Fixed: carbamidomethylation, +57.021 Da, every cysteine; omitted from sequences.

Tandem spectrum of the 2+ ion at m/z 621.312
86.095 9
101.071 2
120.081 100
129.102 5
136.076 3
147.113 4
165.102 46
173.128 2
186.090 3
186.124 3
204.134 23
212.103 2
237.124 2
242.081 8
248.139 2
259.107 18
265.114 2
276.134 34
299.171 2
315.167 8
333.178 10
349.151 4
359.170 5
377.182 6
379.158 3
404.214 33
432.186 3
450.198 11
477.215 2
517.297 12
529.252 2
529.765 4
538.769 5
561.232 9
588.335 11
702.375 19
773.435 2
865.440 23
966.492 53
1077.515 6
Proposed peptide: FQTYNAIAEGK
P(correct): 99%
Modified residues: none | Molecular formula: C56H84N14O18 | Matched intensity: 81% | Protein: fumarate reductase (NADH) (SMACR_05782, A0A8S8ZKZ3) | Position in protein: 358-368 | Species: Sordaria macrospora | Peptide ends: one end was not made by the enzyme | Stretches of unproven order: F1-Q2
Assigned peaks: 147.113: y1+; 204.134: y2+; 333.178: y3+; 404.214: y4+; 517.297: y5+; 588.335: y6+; 702.375: y7+; 865.440: y8+; 966.492: y9+; 276.134: b2+; 377.182: b3+; 129.102: y1-H2O+; 186.124: y2-H2O+; 315.167: y3-H2O+; 538.769: y10-H2O++; 259.107: b2-NH3+; 359.170: b3-H2O+; 248.139: a2+; 299.171: internal-NAI; 349.151: internal-YNA; 379.158: internal-TYN; 450.198: internal-TYNA; 86.095: imm. L/I; 101.071: imm. Q; 120.081: imm. F; 136.076: imm. Y

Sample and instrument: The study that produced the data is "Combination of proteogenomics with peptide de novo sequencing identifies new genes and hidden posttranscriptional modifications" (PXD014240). Species sampled: Sordaria macrospora. Sample conditions: strain: R19027 (wild type); genotype: wild type; genome: PRJNA391581; material: mycelium; time: 7 days; medium: BMM liquid medium; method: trypsin digestion, pH 8. The digesting enzyme was trypsin.